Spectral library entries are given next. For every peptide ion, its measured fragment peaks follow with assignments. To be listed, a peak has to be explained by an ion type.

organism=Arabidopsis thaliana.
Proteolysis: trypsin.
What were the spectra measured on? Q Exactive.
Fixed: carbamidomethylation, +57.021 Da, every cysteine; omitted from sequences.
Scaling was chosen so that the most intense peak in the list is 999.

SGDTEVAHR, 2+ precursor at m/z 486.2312
72.082 114 imm. V
74.061 32 imm. T
110.072 265 imm. H
112.087 30 imm. R-NH3
117.066 387 a2
145.061 734 b2
175.119 896 y1
189.087 117 int DT-CO
199.071 31 int DT-H2O
203.102 77 int TE-CO
217.082 127 int DT
231.098 201 int TE
256.093 31 int GDT-H2O
260.088 419 b3
274.102 33 int GDT
295.151 75 y2-NH3
312.178 298 y2
343.122 169 b4-H2O
361.136 105 b4
383.215 891 y3
472.166 34 b5-H2O
482.284 999 y4
593.313 32 y5-H2O
611.324 586 y5
712.376 423 y6
827.396 189 y7
884.415 61 y8
P(correct): 0.99